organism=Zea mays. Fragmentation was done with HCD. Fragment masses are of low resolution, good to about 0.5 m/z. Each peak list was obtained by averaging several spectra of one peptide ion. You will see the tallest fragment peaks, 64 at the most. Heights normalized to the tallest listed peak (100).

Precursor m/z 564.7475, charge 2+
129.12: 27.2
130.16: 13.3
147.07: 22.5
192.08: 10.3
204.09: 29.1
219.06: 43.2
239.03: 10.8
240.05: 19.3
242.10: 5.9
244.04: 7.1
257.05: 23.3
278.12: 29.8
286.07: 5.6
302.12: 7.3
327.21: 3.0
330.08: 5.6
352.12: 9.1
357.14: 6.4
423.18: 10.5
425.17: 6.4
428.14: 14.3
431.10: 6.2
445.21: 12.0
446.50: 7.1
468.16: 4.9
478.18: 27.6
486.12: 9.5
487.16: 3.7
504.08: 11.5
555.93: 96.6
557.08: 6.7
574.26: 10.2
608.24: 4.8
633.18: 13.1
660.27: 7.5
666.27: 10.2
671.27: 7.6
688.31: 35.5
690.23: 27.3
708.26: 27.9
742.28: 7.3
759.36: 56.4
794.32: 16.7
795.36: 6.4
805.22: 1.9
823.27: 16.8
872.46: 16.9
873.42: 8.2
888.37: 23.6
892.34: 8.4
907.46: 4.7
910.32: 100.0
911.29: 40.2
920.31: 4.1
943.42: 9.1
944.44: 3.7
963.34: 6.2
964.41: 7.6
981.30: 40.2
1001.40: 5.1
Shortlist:
1. FASDTEAEMK (firm)
Molecular formula: C47H73N11O19S
Intensity explained: 53%
Backbone bonds with an ion: 6 of 9
Order taken from the database: T5-E6, A7-M9
Fragment annotation:
129.12  y1-H2O
147.07  y1
219.06  b2
278.12  y2 or a3
478.18  y4
504.08  b5-H2O
555.93  prec-H2O++
633.18  b6-H2O
690.23  y6-H2O
708.26  y6
805.22  y7-H2O
823.27  y7
892.34  y8-H2O
910.32  y8
911.29  y8 M+1
963.34  y9-H2O
981.30  y9